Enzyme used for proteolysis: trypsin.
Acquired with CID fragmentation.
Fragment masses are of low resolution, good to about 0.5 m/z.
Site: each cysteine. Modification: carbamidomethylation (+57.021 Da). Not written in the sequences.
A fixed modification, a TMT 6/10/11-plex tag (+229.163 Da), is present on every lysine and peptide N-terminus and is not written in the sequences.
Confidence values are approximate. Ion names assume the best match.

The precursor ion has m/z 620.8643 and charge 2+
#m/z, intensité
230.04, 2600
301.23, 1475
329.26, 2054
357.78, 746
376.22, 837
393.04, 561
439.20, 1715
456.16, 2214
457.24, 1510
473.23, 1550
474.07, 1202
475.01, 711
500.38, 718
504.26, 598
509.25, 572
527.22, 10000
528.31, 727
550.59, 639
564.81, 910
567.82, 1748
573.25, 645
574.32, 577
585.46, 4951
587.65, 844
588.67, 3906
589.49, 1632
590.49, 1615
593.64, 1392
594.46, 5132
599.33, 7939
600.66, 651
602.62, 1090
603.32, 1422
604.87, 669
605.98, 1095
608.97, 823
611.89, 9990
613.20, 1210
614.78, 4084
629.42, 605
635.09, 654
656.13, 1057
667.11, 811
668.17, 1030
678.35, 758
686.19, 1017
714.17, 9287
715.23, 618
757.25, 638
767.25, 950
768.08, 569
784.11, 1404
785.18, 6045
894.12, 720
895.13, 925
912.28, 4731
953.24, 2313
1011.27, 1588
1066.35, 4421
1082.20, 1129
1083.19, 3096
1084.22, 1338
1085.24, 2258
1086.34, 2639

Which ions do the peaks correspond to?
y4 456.16, y5 527.22, y6 656.13, y7 784.11, y8 912.28, b1 329.26, b3 585.46, b4 714.17, b5 785.18, b7 953.24, b8 1066.35, y5-H2O 509.25, a1 301.23, a5 757.25, b2-H2O or y4-NH3 439.20, b5-H2O or y7-NH3 767.25, precursor-H2O^2+ 611.89, y5 iso1 528.31, b4 iso1 715.23

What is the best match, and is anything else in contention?
1) VQQEAPALR (99%)

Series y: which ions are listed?
y4, y5, y6, y7 and y8.

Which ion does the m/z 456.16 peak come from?
What appears at m/z 456.16 is y4, namely the last 4 residues (PALR), charge 1+.

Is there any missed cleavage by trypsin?
Missed cleavages: none.